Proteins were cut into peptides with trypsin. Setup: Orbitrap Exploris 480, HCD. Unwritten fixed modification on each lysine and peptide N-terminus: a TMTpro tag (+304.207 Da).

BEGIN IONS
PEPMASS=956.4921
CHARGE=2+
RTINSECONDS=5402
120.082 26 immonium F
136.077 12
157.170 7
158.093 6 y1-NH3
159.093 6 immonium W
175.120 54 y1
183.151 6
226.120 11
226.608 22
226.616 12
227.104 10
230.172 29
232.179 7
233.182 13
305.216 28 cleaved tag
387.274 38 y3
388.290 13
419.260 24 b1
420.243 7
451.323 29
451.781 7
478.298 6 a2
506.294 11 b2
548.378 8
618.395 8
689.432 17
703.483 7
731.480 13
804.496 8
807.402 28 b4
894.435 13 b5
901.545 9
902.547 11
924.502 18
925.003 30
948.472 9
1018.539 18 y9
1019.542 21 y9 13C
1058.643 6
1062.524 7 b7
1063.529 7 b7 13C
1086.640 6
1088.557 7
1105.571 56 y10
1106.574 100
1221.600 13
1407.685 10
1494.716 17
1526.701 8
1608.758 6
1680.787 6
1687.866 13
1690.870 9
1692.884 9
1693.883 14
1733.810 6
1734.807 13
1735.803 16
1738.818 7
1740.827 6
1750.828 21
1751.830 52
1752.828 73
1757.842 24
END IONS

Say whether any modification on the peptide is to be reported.
No, none to report.

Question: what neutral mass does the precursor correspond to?
Result 1910.970 Da; calc: (m/z − 1.00728) × 2.

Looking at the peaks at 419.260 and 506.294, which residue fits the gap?
The gap is 87.034, which matches serine (S), residue mass 87.032.

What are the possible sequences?
NSWDSPAFSNDVIR
Reliability: high, 90%